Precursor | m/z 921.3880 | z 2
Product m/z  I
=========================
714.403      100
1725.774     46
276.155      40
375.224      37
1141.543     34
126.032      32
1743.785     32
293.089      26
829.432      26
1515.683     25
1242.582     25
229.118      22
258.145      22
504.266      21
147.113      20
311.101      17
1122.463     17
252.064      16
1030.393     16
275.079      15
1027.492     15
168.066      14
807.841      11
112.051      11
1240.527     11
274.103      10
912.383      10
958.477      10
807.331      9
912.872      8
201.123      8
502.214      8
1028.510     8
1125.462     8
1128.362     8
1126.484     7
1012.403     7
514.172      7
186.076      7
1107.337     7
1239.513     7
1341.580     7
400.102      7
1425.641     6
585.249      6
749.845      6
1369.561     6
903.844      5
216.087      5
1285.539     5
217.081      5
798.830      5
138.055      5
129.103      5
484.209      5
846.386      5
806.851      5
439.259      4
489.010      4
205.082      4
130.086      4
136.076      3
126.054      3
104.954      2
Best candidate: LDTGDTNS(+79.97)EDPLEVEK
Confidence: confident, 99%
Mods: phosphorylation on S8 | Formula: C72H117N18O36P | Error: -0.1 ppm | Explained intensity: 61% | Cleavages seen: 11 of 15 | Measured neutral mass: 1840.761 Da | Order not shown by the fragments: L1-D2, T3-D5, P11-L12
Interpreted peaks:
| m/z | ion |
|---|---|
| 147.113 | y1 |
| 276.155 | y2 |
| 375.224 | y3 |
| 504.266 | y4 |
| 714.403 | y6 |
| 829.432 | y7 |
| 958.477 | y8 |
| 1125.462 | y9 |
| 1239.513 | y10 |
| 807.331 | y14++ |
| 229.118 | b2 |
| 502.214 | b5 |
| 1128.362 | b10 |
| 129.103 | y1-H2O |
| 130.086 | y1-NH3 |
| 258.145 | y2-H2O |
| 1027.492 | y9-H3PO4 |
| 1141.543 | y10-H3PO4 |
| 1242.582 | y11-H3PO4 |
| 1515.683 | y14-H3PO4 |
| 484.209 | b5-H2O |
| 585.249 | b6-H2O |
| 1030.393 | b10-H3PO4 |
| 1240.527 | b12-H3PO4 |
| 201.123 | a2 |
| 912.383 | precursor-H2O++ |
| 912.872 | precursor-NH3++ |
| 217.081 | int. DT |
| 274.103 | int. DTG |
| 439.259 | int. PLEV |
| 807.841 | y14++ isotope |
| 1028.510 | y9-H3PO4 isotope |

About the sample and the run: The biological material was derived from Exaiptasia diaphana. Sample conditions: material: whole anemones; extract: TiO2 phosphopeptide enrichment after high pH fractionation. The proteins were cleaved with trypsin. Processing: isotope clusters collapsed and converted to charge 1; other peaks left as measured.